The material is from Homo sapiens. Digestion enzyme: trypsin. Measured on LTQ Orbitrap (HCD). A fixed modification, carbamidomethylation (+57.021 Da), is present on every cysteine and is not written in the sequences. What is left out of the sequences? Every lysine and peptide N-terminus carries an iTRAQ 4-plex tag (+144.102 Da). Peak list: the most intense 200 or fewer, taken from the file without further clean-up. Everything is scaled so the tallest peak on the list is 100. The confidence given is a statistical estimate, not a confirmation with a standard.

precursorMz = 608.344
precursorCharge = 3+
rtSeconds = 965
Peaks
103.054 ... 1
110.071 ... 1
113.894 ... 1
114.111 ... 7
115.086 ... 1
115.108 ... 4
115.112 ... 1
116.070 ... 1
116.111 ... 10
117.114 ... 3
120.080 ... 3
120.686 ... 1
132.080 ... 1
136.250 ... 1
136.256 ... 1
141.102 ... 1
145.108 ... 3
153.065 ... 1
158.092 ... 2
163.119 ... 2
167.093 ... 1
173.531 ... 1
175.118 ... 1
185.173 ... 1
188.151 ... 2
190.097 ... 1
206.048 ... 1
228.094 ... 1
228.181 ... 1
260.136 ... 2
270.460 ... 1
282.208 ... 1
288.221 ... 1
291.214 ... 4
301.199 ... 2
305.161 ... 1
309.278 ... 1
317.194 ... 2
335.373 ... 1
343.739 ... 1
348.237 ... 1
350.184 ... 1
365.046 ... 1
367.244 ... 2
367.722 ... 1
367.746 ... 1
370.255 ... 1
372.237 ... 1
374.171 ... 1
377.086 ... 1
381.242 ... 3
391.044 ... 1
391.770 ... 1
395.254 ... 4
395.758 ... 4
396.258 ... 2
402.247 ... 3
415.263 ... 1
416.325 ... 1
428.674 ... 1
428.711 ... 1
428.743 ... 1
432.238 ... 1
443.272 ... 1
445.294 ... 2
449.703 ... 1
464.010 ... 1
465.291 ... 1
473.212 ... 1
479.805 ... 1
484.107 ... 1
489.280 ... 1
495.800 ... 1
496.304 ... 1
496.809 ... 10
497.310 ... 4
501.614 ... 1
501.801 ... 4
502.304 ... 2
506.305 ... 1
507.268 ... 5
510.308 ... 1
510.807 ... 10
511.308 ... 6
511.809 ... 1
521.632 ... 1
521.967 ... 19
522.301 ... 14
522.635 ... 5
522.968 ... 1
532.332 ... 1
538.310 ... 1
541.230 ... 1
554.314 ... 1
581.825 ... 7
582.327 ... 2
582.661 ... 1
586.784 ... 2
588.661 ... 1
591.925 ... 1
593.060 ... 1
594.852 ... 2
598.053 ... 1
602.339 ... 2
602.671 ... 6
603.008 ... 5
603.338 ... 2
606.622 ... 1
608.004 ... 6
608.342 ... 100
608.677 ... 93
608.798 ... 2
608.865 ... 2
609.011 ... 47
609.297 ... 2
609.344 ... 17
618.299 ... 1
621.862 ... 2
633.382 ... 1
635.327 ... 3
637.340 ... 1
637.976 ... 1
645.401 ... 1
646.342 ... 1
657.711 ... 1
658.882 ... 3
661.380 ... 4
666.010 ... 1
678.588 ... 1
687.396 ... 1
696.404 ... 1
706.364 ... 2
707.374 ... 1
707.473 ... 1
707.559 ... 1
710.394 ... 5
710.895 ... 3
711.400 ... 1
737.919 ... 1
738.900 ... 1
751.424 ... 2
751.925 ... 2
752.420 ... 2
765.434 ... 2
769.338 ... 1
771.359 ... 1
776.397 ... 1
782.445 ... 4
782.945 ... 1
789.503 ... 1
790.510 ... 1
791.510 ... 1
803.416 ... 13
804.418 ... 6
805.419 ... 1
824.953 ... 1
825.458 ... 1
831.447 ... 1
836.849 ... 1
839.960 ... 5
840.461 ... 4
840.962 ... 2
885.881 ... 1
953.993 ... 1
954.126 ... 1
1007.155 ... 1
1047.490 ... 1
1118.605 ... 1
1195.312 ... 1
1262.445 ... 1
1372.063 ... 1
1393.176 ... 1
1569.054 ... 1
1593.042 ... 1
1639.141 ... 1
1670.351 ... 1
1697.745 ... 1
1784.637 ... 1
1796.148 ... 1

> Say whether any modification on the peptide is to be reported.
No modifications to list.

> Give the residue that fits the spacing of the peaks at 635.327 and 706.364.
A gap of 71.037 fits alanine (A), residue mass 71.037.

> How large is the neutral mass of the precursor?
1822.010 Da, which is the difference m/z − 1.00728 multiplied by 3.

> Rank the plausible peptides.
DKESKPAQGQFR
Estimated confidence: confident
Next best: none close

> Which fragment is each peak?
114.111 [tag reporter] | 115.108 [tag reporter] | 115.112 [tag reporter] | 116.111 [tag reporter] | 117.114 [tag reporter] | 120.080 [Imm-F] | 145.108 [cleaved tag] | 158.092 [y(1)-NH3] | 175.118 [y(1)] | 260.136 [b(1)] | 305.161 [y(2)-NH3] | 432.238 [y(3)-H2O] | 489.280 [internal KES] | 501.801 [b(5)-H2O^2] | 502.304 [b(5)-H2O^2 isotope] | 507.268 [y(4)] | 510.807 [b(5)^2] | 511.308 [b(5)^2 isotope] | 511.809 [b(5)^2 2nd isotope] | 521.967 [y(11)^3] | 522.301 [y(11)^3 isotope] | 522.635 [y(11)^3 2nd isotope] | 522.968 [y(11)^3 3rd isotope] | 532.332 [b(2)] | 538.310 [y(8)^2] | 581.825 [y(9)^2] | 582.327 [y(9)^2 isotope] | 594.852 [b(7)^2] | 602.339 [parent-H2O^3] | 602.671 [parent-NH3^3] | 603.008 [parent-NH3^3 isotope] | 603.338 [parent-NH3^3 2nd isotope] | 608.342 [parent^3] | 608.677 [parent^3 isotope] | 609.011 [parent^3 2nd isotope] | 609.344 [parent^3 3rd isotope] | 618.299 [y(5)-NH3] | 633.382 [a(3)] | 635.327 [y(5)] | 637.340 [y(10)-H2O^2] | 646.342 [y(10)^2] | 658.882 [b(8)^2] | 661.380 [b(3)] | 687.396 [b(9)^2] | 706.364 [y(6)] | 751.424 [b(10)^2] | 751.925 [b(10)^2 isotope] | 752.420 [b(10)^2 2nd isotope] | 782.445 [y(11)^2] | 782.945 [y(11)^2 isotope] | 803.416 [y(7)] | 804.418 [y(7) isotope] | 805.419 [y(7) 2nd isotope] | 824.953 [b(11)^2] | 825.458 [b(11)^2 isotope]